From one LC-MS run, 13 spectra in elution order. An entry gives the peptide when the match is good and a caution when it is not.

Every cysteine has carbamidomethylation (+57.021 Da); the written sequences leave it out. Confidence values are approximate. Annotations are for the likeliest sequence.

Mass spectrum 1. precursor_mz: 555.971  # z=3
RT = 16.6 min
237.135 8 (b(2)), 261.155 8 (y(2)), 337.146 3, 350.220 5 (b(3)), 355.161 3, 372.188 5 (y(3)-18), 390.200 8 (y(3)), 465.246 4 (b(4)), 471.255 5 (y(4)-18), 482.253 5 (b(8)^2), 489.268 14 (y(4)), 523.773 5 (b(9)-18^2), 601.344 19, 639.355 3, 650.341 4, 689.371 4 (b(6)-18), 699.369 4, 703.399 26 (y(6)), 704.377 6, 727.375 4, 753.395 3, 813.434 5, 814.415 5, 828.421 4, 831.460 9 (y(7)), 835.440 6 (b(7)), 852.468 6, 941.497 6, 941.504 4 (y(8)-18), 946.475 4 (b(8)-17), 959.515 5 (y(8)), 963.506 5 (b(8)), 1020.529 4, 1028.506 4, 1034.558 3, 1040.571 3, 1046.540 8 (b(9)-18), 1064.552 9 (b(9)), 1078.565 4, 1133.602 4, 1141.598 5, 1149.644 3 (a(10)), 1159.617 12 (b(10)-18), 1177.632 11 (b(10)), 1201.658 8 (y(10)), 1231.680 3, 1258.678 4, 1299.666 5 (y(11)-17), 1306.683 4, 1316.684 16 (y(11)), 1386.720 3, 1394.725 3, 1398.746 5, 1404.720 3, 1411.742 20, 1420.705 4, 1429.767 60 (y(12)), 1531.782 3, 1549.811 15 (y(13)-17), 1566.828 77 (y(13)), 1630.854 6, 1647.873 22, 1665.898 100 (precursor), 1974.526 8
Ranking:
- VHLDKNQQTLVENK (confidence 99%)
Molecular formula: C71H120N22O24
Matched intensity: 71%

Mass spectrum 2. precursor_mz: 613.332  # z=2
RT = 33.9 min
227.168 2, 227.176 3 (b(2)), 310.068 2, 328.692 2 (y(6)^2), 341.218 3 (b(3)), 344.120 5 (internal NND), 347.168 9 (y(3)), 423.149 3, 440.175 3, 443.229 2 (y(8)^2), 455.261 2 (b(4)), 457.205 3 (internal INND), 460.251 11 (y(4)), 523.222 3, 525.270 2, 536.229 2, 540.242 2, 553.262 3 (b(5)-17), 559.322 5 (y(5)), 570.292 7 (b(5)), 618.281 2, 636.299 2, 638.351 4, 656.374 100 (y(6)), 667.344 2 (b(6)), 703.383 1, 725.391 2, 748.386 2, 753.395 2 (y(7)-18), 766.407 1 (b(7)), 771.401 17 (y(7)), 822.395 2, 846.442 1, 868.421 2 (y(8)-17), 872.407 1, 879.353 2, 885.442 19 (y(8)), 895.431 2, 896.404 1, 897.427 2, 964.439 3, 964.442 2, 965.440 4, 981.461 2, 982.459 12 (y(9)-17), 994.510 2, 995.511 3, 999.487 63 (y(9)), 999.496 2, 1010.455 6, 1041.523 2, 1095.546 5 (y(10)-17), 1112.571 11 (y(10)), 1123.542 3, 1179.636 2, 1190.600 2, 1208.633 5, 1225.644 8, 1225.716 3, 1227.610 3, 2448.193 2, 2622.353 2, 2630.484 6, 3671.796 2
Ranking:
- IINNDPVIGDR (confidence 99%)
Molecular formula: C52H88N16O18
Matched intensity: 74%

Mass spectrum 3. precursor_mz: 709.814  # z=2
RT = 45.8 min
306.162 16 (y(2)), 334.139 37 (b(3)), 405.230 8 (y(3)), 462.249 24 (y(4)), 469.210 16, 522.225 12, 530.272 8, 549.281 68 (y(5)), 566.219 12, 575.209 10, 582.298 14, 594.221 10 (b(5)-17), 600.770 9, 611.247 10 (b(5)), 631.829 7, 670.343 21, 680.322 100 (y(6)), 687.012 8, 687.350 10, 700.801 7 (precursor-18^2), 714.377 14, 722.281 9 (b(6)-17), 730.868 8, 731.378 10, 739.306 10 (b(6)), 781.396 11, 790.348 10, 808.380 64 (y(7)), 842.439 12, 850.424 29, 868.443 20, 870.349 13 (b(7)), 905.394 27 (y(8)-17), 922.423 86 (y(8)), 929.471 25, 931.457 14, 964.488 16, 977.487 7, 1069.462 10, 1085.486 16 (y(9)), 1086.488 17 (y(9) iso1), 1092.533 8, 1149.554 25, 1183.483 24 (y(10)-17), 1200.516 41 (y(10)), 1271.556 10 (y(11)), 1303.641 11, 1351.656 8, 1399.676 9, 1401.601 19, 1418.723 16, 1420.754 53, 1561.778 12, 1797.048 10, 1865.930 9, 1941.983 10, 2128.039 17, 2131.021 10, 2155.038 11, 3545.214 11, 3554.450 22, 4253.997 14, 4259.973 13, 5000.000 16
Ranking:
- FADYNQMSGVMR (confidence 99%)
Molecular formula: C60H91N17O19S2
Matched intensity: 49%

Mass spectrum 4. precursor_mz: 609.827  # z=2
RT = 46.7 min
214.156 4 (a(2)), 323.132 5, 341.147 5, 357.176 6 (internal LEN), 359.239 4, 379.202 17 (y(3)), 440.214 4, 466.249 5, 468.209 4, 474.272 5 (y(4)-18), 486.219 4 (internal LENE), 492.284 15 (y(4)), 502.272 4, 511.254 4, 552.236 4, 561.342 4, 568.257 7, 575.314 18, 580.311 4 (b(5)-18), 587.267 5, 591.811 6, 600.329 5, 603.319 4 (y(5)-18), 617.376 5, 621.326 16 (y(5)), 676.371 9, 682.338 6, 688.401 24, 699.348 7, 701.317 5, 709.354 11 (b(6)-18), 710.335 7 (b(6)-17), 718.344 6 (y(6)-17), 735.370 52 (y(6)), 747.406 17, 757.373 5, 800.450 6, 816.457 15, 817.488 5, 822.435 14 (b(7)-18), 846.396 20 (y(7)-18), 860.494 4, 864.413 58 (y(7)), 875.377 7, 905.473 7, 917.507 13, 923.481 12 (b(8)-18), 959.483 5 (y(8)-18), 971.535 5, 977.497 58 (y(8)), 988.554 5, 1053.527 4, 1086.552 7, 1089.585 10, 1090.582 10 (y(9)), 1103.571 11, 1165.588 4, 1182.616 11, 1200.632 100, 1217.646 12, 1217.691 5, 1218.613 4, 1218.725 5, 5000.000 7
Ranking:
- QLLENELTMK (confidence 99%)
Molecular formula: C52H91N13O18S
Matched intensity: 44%

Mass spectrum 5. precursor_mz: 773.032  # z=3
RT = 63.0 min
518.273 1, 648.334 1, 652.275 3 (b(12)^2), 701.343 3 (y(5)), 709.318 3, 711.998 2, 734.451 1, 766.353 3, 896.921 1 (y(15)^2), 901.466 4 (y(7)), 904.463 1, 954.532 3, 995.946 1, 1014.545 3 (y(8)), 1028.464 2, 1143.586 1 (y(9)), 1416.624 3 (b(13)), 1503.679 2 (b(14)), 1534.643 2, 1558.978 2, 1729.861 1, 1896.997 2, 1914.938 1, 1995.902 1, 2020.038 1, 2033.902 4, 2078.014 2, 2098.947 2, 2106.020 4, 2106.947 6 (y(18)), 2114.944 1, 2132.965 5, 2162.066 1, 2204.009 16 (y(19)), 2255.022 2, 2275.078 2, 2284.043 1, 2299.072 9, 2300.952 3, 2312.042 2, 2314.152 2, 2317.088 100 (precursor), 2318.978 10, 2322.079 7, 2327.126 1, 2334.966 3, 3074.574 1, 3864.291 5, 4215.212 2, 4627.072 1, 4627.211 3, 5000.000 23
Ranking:
- LPNAEHSCAGHEISLFFTMR (confidence 45%)
- LPNAEHSCAGHEISIFFTMR (confidence 45%)
The I/L forms fit the peaks equally well.

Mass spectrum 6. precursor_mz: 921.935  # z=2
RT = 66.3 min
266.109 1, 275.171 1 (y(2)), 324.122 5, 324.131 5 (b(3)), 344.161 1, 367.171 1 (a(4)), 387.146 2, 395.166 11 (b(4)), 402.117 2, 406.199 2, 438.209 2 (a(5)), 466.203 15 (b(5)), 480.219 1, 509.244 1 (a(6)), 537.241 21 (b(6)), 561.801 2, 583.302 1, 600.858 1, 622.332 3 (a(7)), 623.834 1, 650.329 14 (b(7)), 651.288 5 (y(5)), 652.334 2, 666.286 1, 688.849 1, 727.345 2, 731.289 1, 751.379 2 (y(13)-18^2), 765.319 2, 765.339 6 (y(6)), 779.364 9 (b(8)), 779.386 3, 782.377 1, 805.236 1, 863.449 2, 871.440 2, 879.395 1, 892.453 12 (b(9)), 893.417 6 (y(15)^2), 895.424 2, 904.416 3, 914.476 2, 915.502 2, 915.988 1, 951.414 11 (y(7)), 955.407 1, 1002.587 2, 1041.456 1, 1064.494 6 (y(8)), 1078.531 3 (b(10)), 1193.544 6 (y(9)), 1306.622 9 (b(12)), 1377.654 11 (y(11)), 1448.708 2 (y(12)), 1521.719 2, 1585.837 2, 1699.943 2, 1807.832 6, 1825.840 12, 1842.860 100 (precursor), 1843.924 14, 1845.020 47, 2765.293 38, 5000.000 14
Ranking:
- GHEAAAIELWNNMMQK (confidence 99%)
Molecular formula: C79H123N23O24S2
Matched intensity: 58%

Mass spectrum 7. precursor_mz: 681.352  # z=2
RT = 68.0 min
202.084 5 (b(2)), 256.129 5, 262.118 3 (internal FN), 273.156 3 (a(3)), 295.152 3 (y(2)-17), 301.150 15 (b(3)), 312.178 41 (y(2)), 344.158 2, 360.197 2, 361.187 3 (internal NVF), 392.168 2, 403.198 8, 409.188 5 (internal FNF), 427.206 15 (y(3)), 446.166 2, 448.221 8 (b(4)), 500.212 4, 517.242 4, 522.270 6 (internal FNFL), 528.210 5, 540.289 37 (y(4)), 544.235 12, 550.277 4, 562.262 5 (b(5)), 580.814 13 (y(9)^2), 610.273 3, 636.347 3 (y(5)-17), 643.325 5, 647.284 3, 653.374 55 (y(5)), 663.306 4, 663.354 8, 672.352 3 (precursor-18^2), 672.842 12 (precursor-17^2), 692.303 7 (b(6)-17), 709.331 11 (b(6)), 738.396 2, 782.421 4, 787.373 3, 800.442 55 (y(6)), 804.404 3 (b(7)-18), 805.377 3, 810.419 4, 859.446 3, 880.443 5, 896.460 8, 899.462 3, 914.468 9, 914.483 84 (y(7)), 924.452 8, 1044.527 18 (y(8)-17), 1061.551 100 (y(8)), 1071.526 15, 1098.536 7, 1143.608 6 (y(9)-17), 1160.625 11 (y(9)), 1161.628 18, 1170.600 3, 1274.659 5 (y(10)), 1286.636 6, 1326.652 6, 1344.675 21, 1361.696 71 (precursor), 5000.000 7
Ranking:
- SNVFNFLLDHR (confidence 99%)
Molecular formula: C62H92N18O17
Matched intensity: 74%

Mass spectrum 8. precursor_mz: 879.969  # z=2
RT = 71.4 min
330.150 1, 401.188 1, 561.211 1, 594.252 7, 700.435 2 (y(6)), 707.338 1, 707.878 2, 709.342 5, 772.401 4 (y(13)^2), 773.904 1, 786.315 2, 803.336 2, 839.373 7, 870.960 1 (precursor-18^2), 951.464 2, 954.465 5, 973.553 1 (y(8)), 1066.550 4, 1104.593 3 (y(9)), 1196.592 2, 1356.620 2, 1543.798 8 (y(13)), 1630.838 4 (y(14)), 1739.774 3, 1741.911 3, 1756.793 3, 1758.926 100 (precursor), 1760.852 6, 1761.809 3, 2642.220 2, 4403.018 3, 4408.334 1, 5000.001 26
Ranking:
- KSPDNIMCLGILIER (confidence 90%)
Molecular formula: C75H131N21O23S2
Matched intensity: 57%
Protein: Uncharacterized protein (XAT740_LOCUS49841, A0A816BZI4)
Residues: 252-266

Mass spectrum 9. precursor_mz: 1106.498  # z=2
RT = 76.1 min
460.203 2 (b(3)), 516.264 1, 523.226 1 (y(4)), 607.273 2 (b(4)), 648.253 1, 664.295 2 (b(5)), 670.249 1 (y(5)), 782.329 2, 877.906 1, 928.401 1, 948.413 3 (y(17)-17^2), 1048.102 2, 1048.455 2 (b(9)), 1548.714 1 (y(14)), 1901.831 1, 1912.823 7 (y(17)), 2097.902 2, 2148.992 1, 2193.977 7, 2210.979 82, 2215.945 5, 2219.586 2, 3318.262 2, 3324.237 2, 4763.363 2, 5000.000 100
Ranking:
- IWCFGPEGTGPNLLM[+15.9949]DCTK (confidence 90%)
Molecular formula: C96H146N24O30S3
Matched intensity: 9%

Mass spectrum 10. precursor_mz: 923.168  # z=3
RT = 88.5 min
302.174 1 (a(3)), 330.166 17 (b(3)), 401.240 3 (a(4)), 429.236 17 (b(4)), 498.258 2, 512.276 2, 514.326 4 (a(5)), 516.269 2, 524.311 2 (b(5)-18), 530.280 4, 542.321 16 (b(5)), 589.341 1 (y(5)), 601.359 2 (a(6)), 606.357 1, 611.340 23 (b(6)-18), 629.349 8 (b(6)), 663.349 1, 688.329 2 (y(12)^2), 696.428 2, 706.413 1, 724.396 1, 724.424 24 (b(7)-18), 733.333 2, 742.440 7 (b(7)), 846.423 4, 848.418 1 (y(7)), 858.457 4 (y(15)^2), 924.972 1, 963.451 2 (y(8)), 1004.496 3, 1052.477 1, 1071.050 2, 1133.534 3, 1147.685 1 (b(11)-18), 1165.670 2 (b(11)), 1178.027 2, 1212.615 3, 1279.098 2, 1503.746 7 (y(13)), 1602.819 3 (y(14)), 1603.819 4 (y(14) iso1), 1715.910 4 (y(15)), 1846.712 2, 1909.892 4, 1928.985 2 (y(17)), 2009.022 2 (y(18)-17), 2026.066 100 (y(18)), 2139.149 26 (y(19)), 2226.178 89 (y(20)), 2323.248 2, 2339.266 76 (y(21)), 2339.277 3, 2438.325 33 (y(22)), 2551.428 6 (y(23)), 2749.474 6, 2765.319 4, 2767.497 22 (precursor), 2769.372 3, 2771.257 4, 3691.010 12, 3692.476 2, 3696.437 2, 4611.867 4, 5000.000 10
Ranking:
- TDIVLSIPNVLVKPSLDDMQSQLNK (confidence 99%)
Molecular formula: C121H207N31O40S
Matched intensity: 84%

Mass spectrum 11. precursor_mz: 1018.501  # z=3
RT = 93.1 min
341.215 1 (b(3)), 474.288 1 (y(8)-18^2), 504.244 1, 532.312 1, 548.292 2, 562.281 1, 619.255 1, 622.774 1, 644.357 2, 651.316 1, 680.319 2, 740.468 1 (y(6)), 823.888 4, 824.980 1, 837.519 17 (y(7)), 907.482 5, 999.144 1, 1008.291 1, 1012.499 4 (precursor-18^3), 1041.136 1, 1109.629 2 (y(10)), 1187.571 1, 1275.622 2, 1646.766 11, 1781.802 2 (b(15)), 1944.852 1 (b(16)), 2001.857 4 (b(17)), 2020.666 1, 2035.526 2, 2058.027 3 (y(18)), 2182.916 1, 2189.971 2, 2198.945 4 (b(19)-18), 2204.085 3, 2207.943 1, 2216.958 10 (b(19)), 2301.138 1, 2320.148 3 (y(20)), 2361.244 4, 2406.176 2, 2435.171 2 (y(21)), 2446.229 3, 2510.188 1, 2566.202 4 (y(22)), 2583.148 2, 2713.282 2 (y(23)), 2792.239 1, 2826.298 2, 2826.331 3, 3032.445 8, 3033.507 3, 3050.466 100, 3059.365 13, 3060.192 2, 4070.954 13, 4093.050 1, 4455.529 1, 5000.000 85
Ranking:
- LLNFMDDFNMPAKDEYGSQPPLELLR (confidence 90%)
Molecular formula: C137H209N33O42S2
Matched intensity: 17%

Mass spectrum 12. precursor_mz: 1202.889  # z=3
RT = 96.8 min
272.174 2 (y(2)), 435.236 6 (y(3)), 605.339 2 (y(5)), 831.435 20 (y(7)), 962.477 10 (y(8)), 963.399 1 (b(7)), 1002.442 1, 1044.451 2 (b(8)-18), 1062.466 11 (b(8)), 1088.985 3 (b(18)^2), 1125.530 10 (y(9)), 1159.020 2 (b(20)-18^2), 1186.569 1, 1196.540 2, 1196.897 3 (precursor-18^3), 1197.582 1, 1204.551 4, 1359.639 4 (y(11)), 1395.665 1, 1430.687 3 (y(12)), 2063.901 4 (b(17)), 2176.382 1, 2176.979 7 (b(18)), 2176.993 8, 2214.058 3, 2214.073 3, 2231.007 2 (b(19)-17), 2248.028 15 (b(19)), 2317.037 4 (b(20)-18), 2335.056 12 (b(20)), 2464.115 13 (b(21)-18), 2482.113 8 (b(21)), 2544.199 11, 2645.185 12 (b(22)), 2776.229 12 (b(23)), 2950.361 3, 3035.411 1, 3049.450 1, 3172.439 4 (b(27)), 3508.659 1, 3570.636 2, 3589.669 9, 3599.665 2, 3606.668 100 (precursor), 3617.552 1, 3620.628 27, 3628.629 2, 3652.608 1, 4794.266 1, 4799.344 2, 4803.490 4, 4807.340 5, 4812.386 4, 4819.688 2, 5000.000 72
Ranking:
- EFDRWDNVPPADEVTYELASFYMPEAVYPR (confidence 90%)
Molecular formula: C166H232N38O51S
Matched intensity: 61%

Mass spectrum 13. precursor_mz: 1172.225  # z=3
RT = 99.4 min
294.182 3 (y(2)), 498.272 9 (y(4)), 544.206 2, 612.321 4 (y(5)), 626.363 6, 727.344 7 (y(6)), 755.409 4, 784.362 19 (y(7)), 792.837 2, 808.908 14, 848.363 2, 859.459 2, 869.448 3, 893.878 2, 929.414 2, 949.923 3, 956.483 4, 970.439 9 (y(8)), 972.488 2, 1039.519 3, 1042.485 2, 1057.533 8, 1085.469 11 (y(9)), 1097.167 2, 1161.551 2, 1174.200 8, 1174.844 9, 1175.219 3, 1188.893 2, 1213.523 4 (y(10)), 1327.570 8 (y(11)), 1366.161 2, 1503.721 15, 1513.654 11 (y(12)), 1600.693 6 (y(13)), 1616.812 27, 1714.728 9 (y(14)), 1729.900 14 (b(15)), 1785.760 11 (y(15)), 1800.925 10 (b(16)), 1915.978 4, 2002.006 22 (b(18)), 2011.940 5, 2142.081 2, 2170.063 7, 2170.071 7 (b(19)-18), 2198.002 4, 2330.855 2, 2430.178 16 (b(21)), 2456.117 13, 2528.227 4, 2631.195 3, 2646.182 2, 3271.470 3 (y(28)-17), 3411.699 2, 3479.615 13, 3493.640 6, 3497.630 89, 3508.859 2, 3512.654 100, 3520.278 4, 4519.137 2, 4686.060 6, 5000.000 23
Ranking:
- ILGWGIENSTPYWLVANSWNQDWGDNGFFK (confidence 75%)
- ILGWGIENSTPYWVLANSWNQDWGDNGFFK (confidence 15%)
Two adjacent residues could be the other way round.

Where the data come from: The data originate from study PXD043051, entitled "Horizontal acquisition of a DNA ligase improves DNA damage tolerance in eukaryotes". The sample is from Adineta vaga. Conditions of this sample: material: whole animal soluble protein extract. Protease: trypsin. MS/MS acquired on timsTOF Pro.